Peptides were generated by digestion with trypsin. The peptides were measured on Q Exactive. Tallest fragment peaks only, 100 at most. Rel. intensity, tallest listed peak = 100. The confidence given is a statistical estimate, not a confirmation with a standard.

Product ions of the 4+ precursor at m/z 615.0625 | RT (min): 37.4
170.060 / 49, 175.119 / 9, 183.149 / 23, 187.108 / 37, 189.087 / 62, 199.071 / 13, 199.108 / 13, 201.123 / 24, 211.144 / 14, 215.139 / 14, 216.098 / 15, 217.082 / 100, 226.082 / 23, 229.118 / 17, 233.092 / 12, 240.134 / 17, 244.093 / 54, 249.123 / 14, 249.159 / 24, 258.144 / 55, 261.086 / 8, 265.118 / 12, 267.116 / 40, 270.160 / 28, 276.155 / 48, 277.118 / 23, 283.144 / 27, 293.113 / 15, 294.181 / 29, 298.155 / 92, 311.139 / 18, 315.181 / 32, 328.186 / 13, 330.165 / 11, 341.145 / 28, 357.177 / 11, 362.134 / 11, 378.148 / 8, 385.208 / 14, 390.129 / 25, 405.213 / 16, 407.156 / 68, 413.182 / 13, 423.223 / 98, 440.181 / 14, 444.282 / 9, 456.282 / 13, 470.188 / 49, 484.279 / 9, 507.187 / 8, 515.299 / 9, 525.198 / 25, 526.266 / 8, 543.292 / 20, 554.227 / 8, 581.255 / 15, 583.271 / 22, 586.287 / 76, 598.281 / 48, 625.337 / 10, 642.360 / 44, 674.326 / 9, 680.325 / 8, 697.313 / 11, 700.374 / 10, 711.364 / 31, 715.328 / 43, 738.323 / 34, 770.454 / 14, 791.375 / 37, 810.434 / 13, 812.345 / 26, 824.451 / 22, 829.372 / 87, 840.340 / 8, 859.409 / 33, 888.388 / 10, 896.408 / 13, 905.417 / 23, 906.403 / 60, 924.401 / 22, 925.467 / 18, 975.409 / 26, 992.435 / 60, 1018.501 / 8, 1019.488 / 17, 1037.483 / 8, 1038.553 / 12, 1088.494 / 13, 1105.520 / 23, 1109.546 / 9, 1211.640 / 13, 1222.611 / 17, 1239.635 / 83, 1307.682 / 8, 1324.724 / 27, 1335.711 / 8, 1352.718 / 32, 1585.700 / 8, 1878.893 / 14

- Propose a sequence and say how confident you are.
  {"WKDIVKPENEILYNEYFEK": "confident, 99%"}

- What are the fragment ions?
  y2	276.155
y3	423.223
y4	586.287
y5	715.328
y6	829.372
y7	992.435
y8	1105.520
y10 2+	674.326
b2	315.181
b4	543.292
b5	642.360
b6	770.454
b10	1239.635
b11	1352.718
y2-H2O	258.144
y3-H2O	405.213
y5-H2O	697.313
y6-NH3	812.345
y7-NH3	975.409
y8-NH3	1088.494
b2-NH3	298.155
b3-NH3	413.182
b4-NH3	526.266
b5-NH3	625.337
b10-NH3	1222.611
a4	515.299
a10	1211.640
a11	1324.724
DIV internal	328.186
PEN internal	341.145
NEI internal	357.177
YNE internal	407.156
EYF internal	440.181
KDIV internal	456.282
PENE internal	470.188
NEYF internal	554.227
PENEI internal	583.271

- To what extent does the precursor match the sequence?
  Calculated m/z 615.0639 implies an error of -2.2 ppm.